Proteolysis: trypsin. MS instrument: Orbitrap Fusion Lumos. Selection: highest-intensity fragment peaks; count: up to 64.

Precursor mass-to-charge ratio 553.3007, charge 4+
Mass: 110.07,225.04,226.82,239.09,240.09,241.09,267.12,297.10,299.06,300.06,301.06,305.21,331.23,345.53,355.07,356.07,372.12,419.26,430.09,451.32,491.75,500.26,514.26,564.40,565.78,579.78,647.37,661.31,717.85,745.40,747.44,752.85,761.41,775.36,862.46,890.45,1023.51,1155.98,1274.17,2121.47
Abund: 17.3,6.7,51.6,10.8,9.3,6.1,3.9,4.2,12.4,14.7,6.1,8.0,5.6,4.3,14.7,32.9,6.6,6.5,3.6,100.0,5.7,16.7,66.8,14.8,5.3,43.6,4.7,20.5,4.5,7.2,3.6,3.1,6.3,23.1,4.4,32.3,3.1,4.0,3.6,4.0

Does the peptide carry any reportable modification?
Yes, this peptide carries a TMTpro tag on the N-terminus and a TMTpro tag on K13.

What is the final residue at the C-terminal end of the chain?
Lysine [K].

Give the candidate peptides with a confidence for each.
[TMTpro]-NIDNEHMYLDPIK[TMTpro]
Certainty: near certain
Other contenders: -

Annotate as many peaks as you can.
110.07 [imm(H)] | 305.21 [whole tag] | 331.23 [y3²⁺] | 419.26 [b1] | 451.32 [y1] | 514.26 [b6²⁺] | 564.40 [y2] | 579.78 [b7²⁺] | 647.37 [b3] | 661.31 [b8²⁺] | 717.85 [b9²⁺] | 761.41 [b4] | 775.36 [b10²⁺] | 890.45 [b5]

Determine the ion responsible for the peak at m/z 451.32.
For m/z 451.32, the assignment is y1: the last residue (K), charge 1+.

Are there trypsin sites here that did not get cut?
Zero missed sites.

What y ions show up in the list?
y1, y2 and y3.

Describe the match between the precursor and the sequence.
The error is +1.7 ppm, given a calculated m/z of 553.2997.